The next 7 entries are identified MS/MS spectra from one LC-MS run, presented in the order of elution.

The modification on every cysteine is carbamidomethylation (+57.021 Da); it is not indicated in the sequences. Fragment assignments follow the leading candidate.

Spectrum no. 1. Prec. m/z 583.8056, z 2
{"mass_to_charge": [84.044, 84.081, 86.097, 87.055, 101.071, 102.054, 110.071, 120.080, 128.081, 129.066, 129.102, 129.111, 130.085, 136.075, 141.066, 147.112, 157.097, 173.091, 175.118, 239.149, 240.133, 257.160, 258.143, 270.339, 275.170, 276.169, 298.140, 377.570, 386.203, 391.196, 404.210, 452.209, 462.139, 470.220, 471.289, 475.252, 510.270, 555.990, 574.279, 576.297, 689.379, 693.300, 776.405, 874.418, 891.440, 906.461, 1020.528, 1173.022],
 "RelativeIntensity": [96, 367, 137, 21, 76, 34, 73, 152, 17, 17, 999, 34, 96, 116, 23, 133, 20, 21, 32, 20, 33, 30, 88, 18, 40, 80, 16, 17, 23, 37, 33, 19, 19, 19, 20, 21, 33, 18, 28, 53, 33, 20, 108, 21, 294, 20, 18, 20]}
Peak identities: 147.112 is y1, 275.170 is y2, 404.210 is y3, 475.252 is y4, 576.297 is y5, 689.379 is y6, 776.405 is y7, 891.440 is y8, 510.270 is y9 2+, 276.169 is b2, 391.196 is b3, 129.102 is y1-H2O, 130.085 is y1-NH3, 257.160 is y2-H2O, 258.143 is y2-NH3, 386.203 is y3-H2O, 574.279 is b5-NH3, 874.418 is b8-H2O, 84.044 is E-H2O immonium, 84.081 is K-NH3 immonium, 86.097 is L/I immonium, 101.071 is Q immonium, 102.054 is E immonium, 120.080 is F immonium
Proposed sequence: FKDSLTAEQK [99%]
Modified residues: none | Molecular formula: C51H83N13O18 | Bonds covered: 9 of 9 | Source protein: TFAM (MEDL_12468, A0A8S3QLQ9) | Residues: 125-134

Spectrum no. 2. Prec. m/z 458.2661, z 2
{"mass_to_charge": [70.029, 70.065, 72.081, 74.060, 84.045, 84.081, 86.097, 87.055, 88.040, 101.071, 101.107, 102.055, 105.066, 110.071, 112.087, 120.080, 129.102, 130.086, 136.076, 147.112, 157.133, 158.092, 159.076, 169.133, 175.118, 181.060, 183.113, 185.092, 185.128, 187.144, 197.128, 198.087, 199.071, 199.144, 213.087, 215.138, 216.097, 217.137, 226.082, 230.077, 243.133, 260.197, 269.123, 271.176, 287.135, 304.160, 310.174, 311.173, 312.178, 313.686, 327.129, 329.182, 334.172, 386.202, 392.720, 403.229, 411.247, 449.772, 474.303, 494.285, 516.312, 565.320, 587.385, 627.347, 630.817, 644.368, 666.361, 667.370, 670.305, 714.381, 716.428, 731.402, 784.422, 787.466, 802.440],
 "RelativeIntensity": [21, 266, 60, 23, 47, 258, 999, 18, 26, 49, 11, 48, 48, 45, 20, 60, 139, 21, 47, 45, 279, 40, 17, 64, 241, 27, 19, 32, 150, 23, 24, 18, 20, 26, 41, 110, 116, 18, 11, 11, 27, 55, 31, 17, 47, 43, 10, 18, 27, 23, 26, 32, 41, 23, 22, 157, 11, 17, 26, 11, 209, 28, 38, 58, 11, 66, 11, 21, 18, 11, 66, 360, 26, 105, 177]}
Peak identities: 175.118 is y1, 304.160 is y2, 403.229 is y3, 516.312 is y4, 644.368 is y5, 731.402 is y6, 802.440 is y7, 185.128 is b2, 158.092 is y1-NH3, 287.135 is y2-NH3, 386.202 is y3-NH3, 627.347 is y5-NH3, 313.686 is y5-H2O 2+, 714.381 is y6-NH3, 784.422 is y7-H2O, 392.720 is y7-H2O 2+, 157.133 is a2, 159.076 is int. AS, 198.087 is int. SQ-H2O, 216.097 is int. SQ, 311.173 is int. SQI-H2O, 329.182 is int. SQI, 72.081 is V immonium, 84.045 is E-H2O immonium, 86.097 is L/I immonium, 101.071 is Q immonium, 102.055 is E immonium, 112.087 is R-NH3 immonium
Proposed sequence: LASQIVER [99%]
Modified residues: none | Molecular formula: C39H70N12O13 | Bonds covered: 7 of 7 | Source protein: Uncharacterized protein (MEDL_5060, A0A8S3Q620) | Residues: 239-246

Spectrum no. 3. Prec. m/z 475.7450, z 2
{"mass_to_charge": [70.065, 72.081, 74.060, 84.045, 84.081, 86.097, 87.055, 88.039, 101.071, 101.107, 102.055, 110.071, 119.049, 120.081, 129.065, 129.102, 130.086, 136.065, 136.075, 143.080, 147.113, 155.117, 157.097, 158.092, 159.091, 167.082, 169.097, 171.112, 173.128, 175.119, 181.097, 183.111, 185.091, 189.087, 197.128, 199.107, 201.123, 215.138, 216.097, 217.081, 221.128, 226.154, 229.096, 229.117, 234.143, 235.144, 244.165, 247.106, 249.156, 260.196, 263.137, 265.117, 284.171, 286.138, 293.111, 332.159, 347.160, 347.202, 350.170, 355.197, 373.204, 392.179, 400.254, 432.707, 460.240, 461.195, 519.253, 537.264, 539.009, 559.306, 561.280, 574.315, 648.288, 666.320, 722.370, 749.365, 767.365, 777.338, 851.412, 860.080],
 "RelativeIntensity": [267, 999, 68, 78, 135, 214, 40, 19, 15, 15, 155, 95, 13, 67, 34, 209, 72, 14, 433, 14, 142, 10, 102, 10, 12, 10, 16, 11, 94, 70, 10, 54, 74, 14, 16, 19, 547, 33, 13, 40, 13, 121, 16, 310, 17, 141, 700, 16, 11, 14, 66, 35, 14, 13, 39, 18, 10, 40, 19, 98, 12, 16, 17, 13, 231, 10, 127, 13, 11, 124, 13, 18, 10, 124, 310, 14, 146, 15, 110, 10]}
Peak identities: 147.113 is y1, 244.165 is y2, 373.204 is y3, 460.240 is y4, 559.306 is y5, 722.370 is y6, 851.412 is y7, 229.117 is b2, 392.179 is b3, 129.102 is y1-H2O, 130.086 is y1-NH3, 226.154 is y2-H2O, 355.197 is y3-H2O, 201.123 is a2, 189.087 is int. SE-CO, 217.081 is int. SE, 235.144 is int. YV-CO, 263.137 is int. YV, 265.117 is int. EY-CO, 293.111 is int. EY, 332.159 is int. YVS-H2O, 350.170 is int. YVS, 70.065 is P immonium, 72.081 is V immonium, 84.045 is E-H2O immonium, 84.081 is K-NH3 immonium, 101.107 is K immonium, 102.055 is E immonium, 136.075 is Y immonium
Proposed sequence: VEYVSEPK [99%]
Modified residues: none | Molecular formula: C43H67N9O15 | Bonds covered: 7 of 7 | Source protein: LIM zinc-binding domain-containing protein (MEDL_68102, A0A8S3VFX6) | Residues: 137-144
Probable second peptide in the scan: SPTFGDATR (2+), giving 175.119 is y1, 185.091 is b2, 286.138 is b3, 347.202 is y3, 519.253 is y5, 666.320 is y6, 767.365 is y7, 777.338 is b8

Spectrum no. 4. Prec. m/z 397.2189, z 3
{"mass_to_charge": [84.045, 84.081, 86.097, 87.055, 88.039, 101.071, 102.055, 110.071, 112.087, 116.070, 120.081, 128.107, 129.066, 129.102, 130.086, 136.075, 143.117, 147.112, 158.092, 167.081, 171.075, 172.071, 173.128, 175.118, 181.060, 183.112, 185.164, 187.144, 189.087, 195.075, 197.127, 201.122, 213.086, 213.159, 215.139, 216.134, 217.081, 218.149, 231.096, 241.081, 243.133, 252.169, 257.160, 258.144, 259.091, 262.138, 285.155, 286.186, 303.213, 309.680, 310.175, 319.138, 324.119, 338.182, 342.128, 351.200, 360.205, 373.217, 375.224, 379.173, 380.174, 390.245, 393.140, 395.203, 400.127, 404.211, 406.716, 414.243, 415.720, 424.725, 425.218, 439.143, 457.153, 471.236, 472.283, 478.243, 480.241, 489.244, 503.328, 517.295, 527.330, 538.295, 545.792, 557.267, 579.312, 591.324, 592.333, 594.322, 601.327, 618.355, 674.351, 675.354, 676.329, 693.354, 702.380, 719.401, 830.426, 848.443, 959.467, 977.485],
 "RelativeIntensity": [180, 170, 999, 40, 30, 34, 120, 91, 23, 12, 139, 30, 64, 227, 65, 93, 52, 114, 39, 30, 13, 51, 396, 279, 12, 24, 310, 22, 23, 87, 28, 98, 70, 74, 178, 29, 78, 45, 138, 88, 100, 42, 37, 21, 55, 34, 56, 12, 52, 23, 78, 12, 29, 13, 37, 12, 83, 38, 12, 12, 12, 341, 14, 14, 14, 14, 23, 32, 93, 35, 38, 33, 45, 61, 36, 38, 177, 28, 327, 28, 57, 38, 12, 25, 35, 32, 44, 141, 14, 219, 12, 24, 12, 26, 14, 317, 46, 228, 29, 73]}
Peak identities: 175.118 is y1, 303.213 is y2, 390.245 is y3, 503.328 is y4, 252.169 is y4 2+, 618.355 is y5, 309.680 is y5 2+, 719.401 is y6, 360.205 is y6 2+, 848.443 is y7, 424.725 is y7 2+, 977.485 is y8, 489.244 is y8 2+, 545.792 is y9 2+, 213.159 is b2, 158.092 is y1-NH3, 286.186 is y2-NH3, 373.217 is y3-NH3, 601.327 is y5-NH3, 702.380 is y6-NH3, 351.200 is y6-H2O 2+, 830.426 is y7-H2O, 415.720 is y7-H2O 2+, 959.467 is y8-H2O, 480.241 is y8-H2O 2+, 185.164 is a2, 173.128 is int. IS-CO, 183.112 is int. IS-H2O, 189.087 is int. TD-CO, 201.122 is int. IS, 213.086 is int. ET-H2O, 215.139 is int. LE-CO, 216.134 is int. SK, 217.081 is int. TD, 231.096 is int. ET, 241.081 is int. EE-H2O, 243.133 is int. LE, 259.091 is int. EE, 84.045 is E-H2O immonium, 84.081 is K-NH3 immonium, 86.097 is L/I immonium, 88.039 is D immonium, 102.055 is E immonium, 112.087 is R-NH3 immonium
Proposed sequence: VLEETDISKR [99%]
Modified residues: none | Molecular formula: C50H88N14O19 | Bonds covered: 9 of 9 | Source protein: Lon protease homolog, mitochondrial (MEDL_41939, A0A8S3T6C9) | Residues: 363-372

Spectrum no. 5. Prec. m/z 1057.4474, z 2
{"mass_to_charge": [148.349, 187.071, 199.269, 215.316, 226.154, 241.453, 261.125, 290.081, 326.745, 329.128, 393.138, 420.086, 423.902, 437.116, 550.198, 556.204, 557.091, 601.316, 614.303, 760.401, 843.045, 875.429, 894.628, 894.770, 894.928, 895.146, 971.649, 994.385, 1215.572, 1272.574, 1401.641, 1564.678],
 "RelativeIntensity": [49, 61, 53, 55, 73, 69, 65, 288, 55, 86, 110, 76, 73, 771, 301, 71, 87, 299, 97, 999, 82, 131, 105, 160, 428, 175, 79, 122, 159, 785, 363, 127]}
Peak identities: 760.401 is y7, 875.429 is y8, 1215.572 is y11, 1272.574 is y12, 1401.641 is y13, 1564.678 is y14, 290.081 is b2, 437.116 is b3, 550.198 is b4, 187.071 is int. EG, 261.125 is int. M[Oxidation]L, 329.128 is int. PCA
Proposed sequence: CEM[Oxidation]LYEGPQDDPCATAIK [90%]
Modified residues: oxidation on M3 | Molecular formula: C87H136N22O33S3 | Bonds covered: 8 of 17 | Source protein: EEF2 (MEDL_35982, A0A8S3SWV3) | Residues: 331-348

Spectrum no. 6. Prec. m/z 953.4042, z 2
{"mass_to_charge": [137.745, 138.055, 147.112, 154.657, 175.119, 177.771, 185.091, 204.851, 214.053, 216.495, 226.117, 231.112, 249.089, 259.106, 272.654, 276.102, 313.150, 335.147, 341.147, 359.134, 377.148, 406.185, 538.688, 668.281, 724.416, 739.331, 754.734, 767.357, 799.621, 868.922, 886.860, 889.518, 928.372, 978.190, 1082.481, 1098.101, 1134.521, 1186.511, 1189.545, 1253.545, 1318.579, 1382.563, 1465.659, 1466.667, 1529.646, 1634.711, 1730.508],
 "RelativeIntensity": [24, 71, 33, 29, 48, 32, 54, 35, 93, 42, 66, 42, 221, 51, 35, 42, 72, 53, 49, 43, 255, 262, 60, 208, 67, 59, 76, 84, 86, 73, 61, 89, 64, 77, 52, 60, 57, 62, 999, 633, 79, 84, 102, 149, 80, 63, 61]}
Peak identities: 175.119 is y1, 335.147 is y2, 406.185 is y3, 668.281 is y5, 767.357 is y6, 1253.545 is y10, 1382.563 is y11, 1529.646 is y12, 249.089 is b2, 377.148 is b3, 1189.545 is y10-CH4SO, 1318.579 is y11-CH4SO, 185.091 is b2-CH4SO, 313.150 is b3-CH4SO, 359.134 is b3-H2O, 341.147 is int. EPN
Proposed sequence: TM[Oxidation]QFEPNM[Oxidation]QVFDACR [99%]
Modified residues: oxidation on M2 and oxidation on M8 | Molecular formula: C79H120N22O27S3 | Bonds covered: 9 of 14 | Source protein: TLN (MEDL_3174, A0A8S3Q0V7) | Residues: 18-32

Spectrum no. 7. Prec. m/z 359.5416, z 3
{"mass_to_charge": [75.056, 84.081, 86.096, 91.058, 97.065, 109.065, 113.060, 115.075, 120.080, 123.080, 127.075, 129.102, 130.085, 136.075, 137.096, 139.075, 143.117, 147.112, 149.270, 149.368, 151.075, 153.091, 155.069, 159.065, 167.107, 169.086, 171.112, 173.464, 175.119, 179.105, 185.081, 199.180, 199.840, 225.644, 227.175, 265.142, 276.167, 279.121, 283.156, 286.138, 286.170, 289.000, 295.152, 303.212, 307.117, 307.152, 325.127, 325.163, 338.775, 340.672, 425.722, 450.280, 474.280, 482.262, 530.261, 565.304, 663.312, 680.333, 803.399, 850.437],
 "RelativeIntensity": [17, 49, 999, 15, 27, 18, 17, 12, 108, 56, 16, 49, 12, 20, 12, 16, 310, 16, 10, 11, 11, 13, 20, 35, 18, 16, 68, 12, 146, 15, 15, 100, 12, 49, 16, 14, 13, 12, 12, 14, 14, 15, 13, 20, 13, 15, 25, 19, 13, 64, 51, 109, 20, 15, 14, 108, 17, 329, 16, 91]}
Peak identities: 175.119 is y1, 303.212 is y2, 450.280 is y3, 225.644 is y3 2+, 565.304 is y4, 283.156 is y4 2+, 680.333 is y5, 340.672 is y5 2+, 265.142 is y6 3+, 850.437 is y7, 425.722 is y7 2+, 482.262 is y8 2+, 227.175 is b2, 663.312 is y5-NH3, 199.180 is a2, 143.117 is int. LG-CO, 171.112 is int. LG, 286.138 is int. GID, 84.081 is K-NH3 immonium, 86.096 is L/I immonium, 120.080 is F immonium
Proposed sequence: ILGIDDFKR [99%]
Modified residues: none | Molecular formula: C49H81N13O14 | Bonds covered: 8 of 8 | Source protein: Phosphoinositide phospholipase C (MEDL_50961, A0A8S3UCE1) | Residues: 266-274

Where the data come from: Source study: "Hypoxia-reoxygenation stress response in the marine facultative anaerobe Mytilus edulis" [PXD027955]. The biological source of the sample is Mytilus edulis. The sample: material: digestive gland mitochondria; extract: phosphoprotein enrichment; treatment: normoxic control. Proteins were digested with trypsin. Instrument | Q Exactive.